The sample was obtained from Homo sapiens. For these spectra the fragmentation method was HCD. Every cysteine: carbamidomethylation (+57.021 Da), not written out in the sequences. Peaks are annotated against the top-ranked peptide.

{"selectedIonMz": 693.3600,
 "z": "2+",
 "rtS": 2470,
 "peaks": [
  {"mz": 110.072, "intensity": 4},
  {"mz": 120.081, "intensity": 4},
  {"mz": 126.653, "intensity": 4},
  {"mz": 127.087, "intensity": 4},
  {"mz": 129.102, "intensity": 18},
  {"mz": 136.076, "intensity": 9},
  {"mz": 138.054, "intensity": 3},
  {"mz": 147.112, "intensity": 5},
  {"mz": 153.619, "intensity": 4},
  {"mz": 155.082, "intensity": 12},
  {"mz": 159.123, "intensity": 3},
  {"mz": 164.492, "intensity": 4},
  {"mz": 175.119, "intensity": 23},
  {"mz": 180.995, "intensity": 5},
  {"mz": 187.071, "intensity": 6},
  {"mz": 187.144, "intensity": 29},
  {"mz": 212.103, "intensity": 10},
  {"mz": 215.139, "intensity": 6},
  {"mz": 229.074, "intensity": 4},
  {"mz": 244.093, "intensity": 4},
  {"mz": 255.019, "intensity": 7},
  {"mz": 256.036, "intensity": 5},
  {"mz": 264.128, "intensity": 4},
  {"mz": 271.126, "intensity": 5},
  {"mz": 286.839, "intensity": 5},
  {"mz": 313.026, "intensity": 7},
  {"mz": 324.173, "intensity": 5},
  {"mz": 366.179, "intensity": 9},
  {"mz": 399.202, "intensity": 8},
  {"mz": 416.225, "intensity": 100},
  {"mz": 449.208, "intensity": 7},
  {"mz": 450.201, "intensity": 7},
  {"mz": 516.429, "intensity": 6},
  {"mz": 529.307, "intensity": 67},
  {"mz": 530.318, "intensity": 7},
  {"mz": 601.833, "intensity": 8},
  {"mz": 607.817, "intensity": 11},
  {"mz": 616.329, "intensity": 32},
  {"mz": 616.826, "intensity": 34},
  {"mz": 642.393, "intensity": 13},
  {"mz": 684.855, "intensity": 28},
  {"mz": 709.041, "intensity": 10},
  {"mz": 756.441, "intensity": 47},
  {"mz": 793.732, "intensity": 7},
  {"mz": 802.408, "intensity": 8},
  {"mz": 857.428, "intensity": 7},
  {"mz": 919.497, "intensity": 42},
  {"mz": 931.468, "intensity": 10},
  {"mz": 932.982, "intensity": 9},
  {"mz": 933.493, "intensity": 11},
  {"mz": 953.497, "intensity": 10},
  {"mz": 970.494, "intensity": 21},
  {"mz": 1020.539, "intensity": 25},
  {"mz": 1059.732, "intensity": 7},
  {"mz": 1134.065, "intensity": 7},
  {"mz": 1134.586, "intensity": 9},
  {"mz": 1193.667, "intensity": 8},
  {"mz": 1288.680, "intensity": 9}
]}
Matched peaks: y4 416.225; y5 529.307; y7 756.441; y8 919.497; y11^2+ M+1 616.826; y11^2+ 616.329; p-17^2+ 684.855; y9 1020.539; y1 175.119; b9 970.494; y6 642.393; b2 155.082; y11-17^2+ 607.817; PN internal 212.103; y10 1134.586; b4 366.179; y12 1288.680; Imm-Y 136.076; y4-17 399.202; b8 857.428; b5-18 449.208; b5-17 450.201; a2 127.087
Candidate peptides:
#1 PGPNTYNILPGSR - 0.99
Mods: none
Matched intensity: 68%
Bonds covered: 10 of 12
Protein match: Protein STPG3 (STPG3, Q8N7X2)
Residues: 230-242
Order not shown by the fragments: P10-S12